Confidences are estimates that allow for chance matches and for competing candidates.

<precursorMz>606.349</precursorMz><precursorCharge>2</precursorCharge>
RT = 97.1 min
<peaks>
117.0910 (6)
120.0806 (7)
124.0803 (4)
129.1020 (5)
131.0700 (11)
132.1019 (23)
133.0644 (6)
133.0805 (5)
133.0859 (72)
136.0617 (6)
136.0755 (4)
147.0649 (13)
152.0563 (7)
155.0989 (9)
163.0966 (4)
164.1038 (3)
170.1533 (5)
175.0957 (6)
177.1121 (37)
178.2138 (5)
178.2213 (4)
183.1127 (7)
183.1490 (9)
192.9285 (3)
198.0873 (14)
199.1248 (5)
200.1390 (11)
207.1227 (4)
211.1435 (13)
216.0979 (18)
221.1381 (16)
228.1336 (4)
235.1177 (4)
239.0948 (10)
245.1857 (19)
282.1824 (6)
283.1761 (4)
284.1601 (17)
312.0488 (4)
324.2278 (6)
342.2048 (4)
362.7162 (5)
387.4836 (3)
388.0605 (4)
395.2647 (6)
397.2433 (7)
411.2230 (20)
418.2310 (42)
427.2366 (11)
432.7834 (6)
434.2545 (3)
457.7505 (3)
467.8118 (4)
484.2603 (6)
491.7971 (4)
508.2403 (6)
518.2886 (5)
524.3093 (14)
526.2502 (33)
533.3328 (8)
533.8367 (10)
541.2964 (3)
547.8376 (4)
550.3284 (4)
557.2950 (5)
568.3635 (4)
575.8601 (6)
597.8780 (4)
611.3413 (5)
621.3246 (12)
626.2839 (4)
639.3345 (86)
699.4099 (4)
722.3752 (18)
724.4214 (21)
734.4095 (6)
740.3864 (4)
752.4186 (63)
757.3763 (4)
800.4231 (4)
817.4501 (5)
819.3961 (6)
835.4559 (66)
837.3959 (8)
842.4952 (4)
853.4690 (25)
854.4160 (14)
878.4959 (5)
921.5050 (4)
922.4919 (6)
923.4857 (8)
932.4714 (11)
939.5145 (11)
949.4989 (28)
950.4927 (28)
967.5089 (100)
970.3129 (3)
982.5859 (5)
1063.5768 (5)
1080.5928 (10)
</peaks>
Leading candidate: LPLAEDITNIL (high)
Modified residues: none
Chemical formula: C55H94N12O18
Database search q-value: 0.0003
Protein: Vitamin D-binding protein (GC, P02774)
Protein positions: 252-262
Taxon: Homo sapiens
Neutral mass: 1210.683 Da
Order taken from the database: L1-P2
Fragment assignments:
| m/z | ion |
|---|---|
| 132.1019 | y1 |
| 183.1490 | a2 |
| 198.0873 | int TN-H2O |
| 200.1390 | int NI-CO |
| 211.1435 | b2 |
| 216.0979 | int TN |
| 228.1336 | int NI |
| 245.1857 | y2 |
| 282.1824 | int PLA |
| 324.2278 | b3 |
| 342.2048 | y3-NH3 |
| 395.2647 | b4 |
| 411.2230 | int PLAE |
| 524.3093 | b5 |
| 526.2502 | int PLAED |
| 611.3413 | a6 |
| 621.3246 | b6-H2O |
| 639.3345 | b6 |
| 724.4214 | a7 |
| 734.4095 | b7-H2O |
| 752.4186 | b7 |
| 835.4559 | b8-H2O |
| 853.4690 | b8 |
| 939.5145 | a9 |
| 949.4989 | b9-H2O |
| 967.5089 | b9 |
| 1080.5928 | b10 |

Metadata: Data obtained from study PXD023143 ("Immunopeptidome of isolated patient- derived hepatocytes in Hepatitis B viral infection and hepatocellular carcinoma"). Material from Homo sapiens was analysed. The sample: extract: HLA-I bound peptides (immunoprecipitation). Protease treatment was omitted before the peptides were measured. For these measurements the instrument was Orbitrap Fusion Lumos and fragmentation was done by HCD.